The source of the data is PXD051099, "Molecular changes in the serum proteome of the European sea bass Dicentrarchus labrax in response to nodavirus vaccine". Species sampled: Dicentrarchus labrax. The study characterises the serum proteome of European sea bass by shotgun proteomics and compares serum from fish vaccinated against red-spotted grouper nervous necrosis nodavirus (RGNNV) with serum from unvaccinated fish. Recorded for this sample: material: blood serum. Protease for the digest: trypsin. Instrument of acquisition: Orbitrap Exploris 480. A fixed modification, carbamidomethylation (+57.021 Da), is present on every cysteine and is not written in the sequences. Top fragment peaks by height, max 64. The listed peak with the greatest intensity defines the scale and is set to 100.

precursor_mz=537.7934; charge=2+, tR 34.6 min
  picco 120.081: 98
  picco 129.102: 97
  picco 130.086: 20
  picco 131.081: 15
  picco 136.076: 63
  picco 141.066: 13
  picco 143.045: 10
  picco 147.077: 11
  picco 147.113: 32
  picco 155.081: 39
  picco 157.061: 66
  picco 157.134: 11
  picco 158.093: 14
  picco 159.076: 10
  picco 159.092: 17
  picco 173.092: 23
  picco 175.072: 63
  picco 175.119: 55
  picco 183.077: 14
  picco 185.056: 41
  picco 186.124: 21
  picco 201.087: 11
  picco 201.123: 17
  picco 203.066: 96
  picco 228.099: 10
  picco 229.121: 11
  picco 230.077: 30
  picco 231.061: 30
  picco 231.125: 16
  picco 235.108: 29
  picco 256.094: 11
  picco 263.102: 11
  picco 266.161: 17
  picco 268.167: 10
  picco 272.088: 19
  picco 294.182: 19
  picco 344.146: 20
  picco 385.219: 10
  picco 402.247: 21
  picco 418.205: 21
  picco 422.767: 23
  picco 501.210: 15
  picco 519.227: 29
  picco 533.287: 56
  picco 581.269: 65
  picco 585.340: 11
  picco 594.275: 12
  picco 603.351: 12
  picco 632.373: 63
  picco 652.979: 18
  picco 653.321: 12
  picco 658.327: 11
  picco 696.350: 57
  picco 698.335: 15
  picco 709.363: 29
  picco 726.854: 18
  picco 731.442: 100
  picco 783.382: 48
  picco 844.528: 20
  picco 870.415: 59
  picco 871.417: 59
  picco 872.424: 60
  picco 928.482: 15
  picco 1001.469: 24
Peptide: DDIVTRLDK
Match confidence: 99%
Modified residues: none; Chemical formula: C45H79N13O17; Monoisotopic mass: 1073.5717 Da; Precursor mass error: +0.5 ppm; Explained intensity: 27%; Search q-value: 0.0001; From protein: MHC class I antigen (K9J904); Location: 267-275; Species: Dicentrarchus labrax; Neutral mass: 1073.572 Da; Order taken from the database: T5-D8
Assignments: y1-H2O+ at 129.10, y1-NH3+ at 130.09, y1+ at 147.11, a2+ at 203.07, b2+ at 231.06, b3+ at 344.15, int(RLD) at 385.22, y7++ at 422.77, y5+ at 632.37, y6+ at 731.44, y7+ at 844.53, b8+ at 928.48
Further peaks fit a co-eluting peptide: SDSSYMNIR, charge 2, m/z 536.74; its peaks: y1+ at 175.12, y3+ at 402.25, y4+ at 533.29, y5+ at 696.35, y6+ at 783.38, y7+ at 870.42